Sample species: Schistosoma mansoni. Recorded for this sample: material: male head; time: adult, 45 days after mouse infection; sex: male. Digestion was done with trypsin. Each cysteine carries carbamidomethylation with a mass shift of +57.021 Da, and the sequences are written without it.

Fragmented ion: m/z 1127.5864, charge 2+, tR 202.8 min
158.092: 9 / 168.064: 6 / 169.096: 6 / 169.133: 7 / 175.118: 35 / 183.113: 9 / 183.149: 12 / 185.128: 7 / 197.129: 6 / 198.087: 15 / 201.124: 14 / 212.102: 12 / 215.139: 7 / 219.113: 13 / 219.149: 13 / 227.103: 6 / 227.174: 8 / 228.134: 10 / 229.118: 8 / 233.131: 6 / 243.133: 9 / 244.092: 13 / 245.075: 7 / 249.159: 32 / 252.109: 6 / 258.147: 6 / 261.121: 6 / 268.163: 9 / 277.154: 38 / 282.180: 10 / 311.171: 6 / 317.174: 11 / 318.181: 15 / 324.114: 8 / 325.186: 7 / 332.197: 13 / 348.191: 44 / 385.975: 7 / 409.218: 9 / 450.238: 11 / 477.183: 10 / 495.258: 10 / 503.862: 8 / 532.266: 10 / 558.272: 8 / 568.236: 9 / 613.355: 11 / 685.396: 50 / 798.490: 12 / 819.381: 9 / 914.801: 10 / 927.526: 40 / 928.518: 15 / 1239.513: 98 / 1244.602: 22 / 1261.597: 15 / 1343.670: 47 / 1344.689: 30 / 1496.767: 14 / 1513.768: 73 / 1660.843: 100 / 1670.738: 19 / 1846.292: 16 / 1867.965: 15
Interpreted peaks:
| m/z | ion |
|---|---|
| 158.092 | y1-NH3 |
| 175.118 | y1 |
| 185.128 | internal LA |
| 215.139 | internal EL-CO |
| 219.113 | internal AF |
| 228.134 | internal LN |
| 243.133 | internal EL |
| 245.075 | internal DE |
| 249.159 | a2 |
| 277.154 | b2 |
| 318.181 | internal AFV |
| 325.186 | internal PLN |
| 332.197 | internal LAF |
| 348.191 | b3 |
| 495.258 | b4 |
| 685.396 | y6 |
| 798.490 | y7 |
| 927.526 | y8 |
| 1244.602 | y11 |
| 1343.670 | y12 |
| 1496.767 | y14-NH3 |
| 1513.768 | y14 |
| 1660.843 | y15 |
Peptide candidates:
#1 YLAFVFGIVDSDELPLNVSR | 0.99
PTMs: none
Elemental formula: C105H160N24O31
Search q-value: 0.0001
Order taken from the database: Y1-L2, G7-I8, D10-D12, P15-S19